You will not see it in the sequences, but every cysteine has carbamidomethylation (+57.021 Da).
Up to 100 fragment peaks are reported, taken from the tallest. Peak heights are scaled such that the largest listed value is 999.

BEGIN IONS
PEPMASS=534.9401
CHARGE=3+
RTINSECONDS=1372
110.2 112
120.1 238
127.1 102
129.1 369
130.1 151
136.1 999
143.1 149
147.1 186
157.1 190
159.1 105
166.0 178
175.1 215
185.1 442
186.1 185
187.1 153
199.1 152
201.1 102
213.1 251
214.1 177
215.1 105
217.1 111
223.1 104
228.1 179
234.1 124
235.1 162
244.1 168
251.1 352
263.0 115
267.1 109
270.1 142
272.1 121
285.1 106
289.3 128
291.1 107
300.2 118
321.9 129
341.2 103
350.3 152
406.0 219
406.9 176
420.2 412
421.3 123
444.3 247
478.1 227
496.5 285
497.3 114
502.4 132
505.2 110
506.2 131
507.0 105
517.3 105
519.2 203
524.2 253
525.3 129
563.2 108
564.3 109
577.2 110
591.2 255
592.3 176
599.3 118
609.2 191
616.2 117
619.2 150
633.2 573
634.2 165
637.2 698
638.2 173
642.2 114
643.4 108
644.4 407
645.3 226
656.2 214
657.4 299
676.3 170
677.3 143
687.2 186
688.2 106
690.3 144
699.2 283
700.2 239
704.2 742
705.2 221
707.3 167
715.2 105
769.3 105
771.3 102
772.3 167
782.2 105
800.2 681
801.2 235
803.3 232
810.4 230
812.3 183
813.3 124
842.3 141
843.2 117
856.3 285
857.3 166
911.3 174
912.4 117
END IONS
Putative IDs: {"HESLGLYVANVMNR": "99%"}
Calculated mass: 1601.7984 Da; Mass error: +0.0 ppm; Matched intensity: 32%; Backbone bonds with an ion: 9 of 13; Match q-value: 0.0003; Source protein: CP60 (Map60, Q24147); Residues: 400-413; Protein's organism: Drosophila melanogaster; Neutral mass: 1601.798 Da; Residues the ladder does not order: H1-L4, M12-N13
Interpreted peaks:
mz,ion
136.1,imm. Y
175.1,y(1)
234.1,b(4)^2+
420.2,y(3)
421.3,y(3) isotope
519.2,y(4)
524.2,b(5)
619.2,b(6)-18
633.2,y(5)
634.2,y(5) isotope
637.2,b(6)
638.2,b(6) isotope
687.2,y(6)-17
688.2,y(6)-17 isotope
704.2,y(6)
705.2,y(6) isotope
800.2,b(7)
801.2,b(7) isotope
803.3,y(7)

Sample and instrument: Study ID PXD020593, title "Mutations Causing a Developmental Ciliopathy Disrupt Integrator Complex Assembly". The study's record names Drosophila melanogaster and Homo sapiens. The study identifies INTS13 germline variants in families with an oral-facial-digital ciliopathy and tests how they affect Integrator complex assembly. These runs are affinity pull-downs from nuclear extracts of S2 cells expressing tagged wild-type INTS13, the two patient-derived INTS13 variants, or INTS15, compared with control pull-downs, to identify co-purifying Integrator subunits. Experimental condition: strain: S2. The proteins had been digested by trypsin. Acquisition instrument: Orbitrap Fusion. The fragment scans are low resolution (about ±0.5 m/z).